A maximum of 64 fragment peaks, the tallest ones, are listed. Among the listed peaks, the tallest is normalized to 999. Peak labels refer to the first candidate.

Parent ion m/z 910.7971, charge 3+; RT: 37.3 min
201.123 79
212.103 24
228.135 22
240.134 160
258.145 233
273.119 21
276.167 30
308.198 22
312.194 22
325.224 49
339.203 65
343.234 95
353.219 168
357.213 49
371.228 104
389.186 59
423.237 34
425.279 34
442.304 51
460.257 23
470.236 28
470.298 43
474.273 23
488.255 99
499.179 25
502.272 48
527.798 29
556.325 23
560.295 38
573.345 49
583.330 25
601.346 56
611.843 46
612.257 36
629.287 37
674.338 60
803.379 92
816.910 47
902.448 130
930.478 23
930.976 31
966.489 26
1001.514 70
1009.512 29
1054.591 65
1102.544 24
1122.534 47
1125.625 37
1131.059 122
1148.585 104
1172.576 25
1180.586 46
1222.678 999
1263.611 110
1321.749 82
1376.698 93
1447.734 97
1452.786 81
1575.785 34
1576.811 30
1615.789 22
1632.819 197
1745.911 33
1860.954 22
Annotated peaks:
int. LS	201.123
int. NI	228.135
b3-H2O	240.134
b3	258.145
int. SAN	273.119
y2	276.167
a4	343.234
b4-H2O	353.219
int. SLVG	357.213
b4	371.228
y3	423.237
a5	442.304
b5	470.298
y4	560.295
y5	674.338
y6	803.379
y14^2	816.910
y7	902.448
y16^2	930.478
y16^2 iso1	930.976
y8	1001.514
y18^2	1009.512
y20^2	1102.544
y21-NH3^2	1122.534
y21^2	1131.059
y9	1148.585
y22^2	1180.586
y10	1263.611
y11	1376.698
y12	1447.734
y13	1575.785
y14-NH3	1615.789
y14	1632.819
y15	1745.911
Leading candidate: GLSLVGGESANIGQALDFVVENHFTR
Confidence in the match: high
PTMs: none
Molecular formula: C120H188N34O39
Calculated mass: 2729.3773 Da
Intensity explained: 54%
Cleavages seen: 20 of 25
Taxon: Mus musculus
Precursor neutral mass: 2729.369 Da

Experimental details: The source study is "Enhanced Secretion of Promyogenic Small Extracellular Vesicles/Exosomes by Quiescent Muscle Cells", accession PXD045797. Species: Mus musculus. The study asks how small extracellular vesicles (exosomes) secreted by C2C12 muscle cells differ between cell states: proliferating myoblasts, quiescent (G0) myoblasts and differentiated myotubes. Exosomes were purified by ultracentrifugation and profiled by LC-MS/MS proteomics. The sample: strain: C2C12A2 myoblast subclone; material: small extracellular vesicles (exosomes) from culture supernatant; extract: ultracentrifugation exosome pellet, SDS-PAGE in-gel trypsin digest. The digesting enzyme was trypsin. Peptides were fragmented with HCD and the spectra were recorded on Orbitrap Exploris 240.